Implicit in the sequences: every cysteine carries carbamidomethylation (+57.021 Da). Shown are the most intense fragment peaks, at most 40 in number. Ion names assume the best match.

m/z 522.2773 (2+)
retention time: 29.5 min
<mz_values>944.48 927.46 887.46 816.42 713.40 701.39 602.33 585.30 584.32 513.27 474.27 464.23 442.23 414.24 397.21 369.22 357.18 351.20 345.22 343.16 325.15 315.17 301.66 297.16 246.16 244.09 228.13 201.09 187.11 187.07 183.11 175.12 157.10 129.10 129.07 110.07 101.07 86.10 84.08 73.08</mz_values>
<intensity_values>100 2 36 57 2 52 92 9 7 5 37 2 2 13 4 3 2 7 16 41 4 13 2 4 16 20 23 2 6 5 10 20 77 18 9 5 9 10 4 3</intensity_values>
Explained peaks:
175.12 y1
246.16 y2
345.22 y3
474.27 y4
602.33 y5
301.66 y5++
701.39 y6
351.20 y6++
816.42 y7
887.46 y8
944.48 y9
157.10 b2
228.13 b3
343.16 b4
442.23 b5
584.32 y5-H2O
585.30 y5-NH3
927.46 y9-NH3
464.23 y9-NH3++
325.15 b4-H2O
129.10 a2
315.17 a4
414.24 a5
513.27 prec-H2O++
129.07 GA internal
187.07 AD internal
244.09 GAD internal
357.18 VQE internal
101.07 imm Q
Match: VGADVQEVAR (prob. 99%)
Modifications: none | Elemental formula: C43H74N14O16 | Calculated monoisotopic mass: 1042.5407 Da | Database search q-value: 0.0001

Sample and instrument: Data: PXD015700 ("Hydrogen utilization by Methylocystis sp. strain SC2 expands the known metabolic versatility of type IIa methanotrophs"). Species of origin: Methylocystis hydrogenophila. Peptides were generated by digestion with trypsin. The spectra were recorded on Q Exactive.